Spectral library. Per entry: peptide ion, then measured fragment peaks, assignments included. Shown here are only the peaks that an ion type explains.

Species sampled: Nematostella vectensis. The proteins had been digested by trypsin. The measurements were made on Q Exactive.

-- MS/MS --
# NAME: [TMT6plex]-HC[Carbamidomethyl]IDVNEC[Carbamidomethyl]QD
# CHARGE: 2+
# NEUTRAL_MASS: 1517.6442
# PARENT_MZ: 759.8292
- 101.071 / 7 immonium Q
- 102.055 / 3 immonium E
- 133.043 / 17 immonium C(cam)
- 214.118 / 2 internal-VN
- 230.169 / 9 cleaved tag
- 244.092 / 24 y2-H2O
- 262.102 / 7 y2
- 289.095 / 10 internal-C[Carbamidomethyl]Q
- 329.144 / 1 internal-DVN
- 339.233 / 3 a1
- 343.160 / 2 internal-VNE
- 367.228 / 15 b1
- 389.147 / 2 internal-C[Carbamidomethyl]ID
- 404.122 / 6 y3-H2O
- 422.132 / 4 y3
- 427.722 / 8 b5++
- 476.230 / 3 b6-NH3++
- 499.263 / 3 a2
- 527.258 / 18 b2
- 549.264 / 9 b7++
- 612.346 / 4 a3
- 640.341 / 11 b3
- 755.367 / 100 b4
- 826.441 / 4 a5
- 854.435 / 17 b5
- 940.481 / 2 a6
- 968.478 / 29 b6
- 1069.525 / 6 a7
- 1079.511 / 2 b7-H2O
- 1097.520 / 12 b7
- 1229.555 / 3 a8
- 1257.551 / 2 b8
Conf.: almost certain, 99%

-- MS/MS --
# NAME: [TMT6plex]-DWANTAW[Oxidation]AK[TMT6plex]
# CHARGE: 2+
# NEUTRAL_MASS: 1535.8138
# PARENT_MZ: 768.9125
- 159.091 / 4 immonium W
- 230.169 / 100 cleaved tag
- 345.196 / 71 b1
- 376.274 / 52 y1
- 447.311 / 30 y2
- 503.280 / 18 a2
- 531.274 / 30 b2
- 574.317 / 8 a3
- 602.311 / 26 b3
- 631.374 / 61 y3-H2O
- 688.359 / 6 a4
- 702.409 / 4 y4-H2O
- 716.353 / 31 b4
- 720.421 / 20 y4
- 789.406 / 12 a5
- 799.390 / 10 b5-H2O
- 817.401 / 29 b5
- 821.468 / 18 y5
- 860.443 / 7 a6
- 870.426 / 10 b6-H2O
- 871.405 / 3 b6-NH3
- 888.437 / 27 b6
- 935.510 / 16 y6
- 1006.548 / 14 y7
- 1090.511 / 18 b7
- 1161.543 / 8 b8
- 1192.628 / 15 y8
Conf.: highly likely, 90%

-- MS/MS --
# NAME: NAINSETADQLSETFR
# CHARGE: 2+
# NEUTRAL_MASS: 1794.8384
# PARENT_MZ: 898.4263
- 102.055 / 4 immonium E
- 120.080 / 4 immonium F
- 158.092 / 76 a2
- 175.118 / 31 y1
- 186.087 / 100 b2
- 202.081 / 11 internal-NS
- 217.081 / 4 internal-SE
- 228.133 / 10 internal-IN
- 281.160 / 13 b3-H2O
- 299.170 / 56 b3
- 300.116 / 5 internal-SET-H2O
- 305.159 / 4 y2-NH3
- 313.112 / 4 internal-NSE-H2O
- 315.165 / 4 internal-INS
- 318.128 / 4 internal-SET
- 322.185 / 9 y2
- 331.123 / 5 internal-NSE
- 423.233 / 21 y3
- 552.276 / 8 y4
- 639.307 / 27 y5
- 752.392 / 18 y6
- 862.438 / 6 y7-H2O
- 880.449 / 50 y7
- 995.475 / 29 y8
- 1066.511 / 29 y9
- 1149.545 / 4 y10-H2O
- 1167.560 / 49 y10
- 1278.589 / 7 y11-H2O
- 1296.602 / 16 y11
- 1383.632 / 30 y12
- 1479.662 / 9 y13-H2O
- 1497.675 / 45 y13
- 1610.766 / 4 y14
Conf.: almost certain, 99%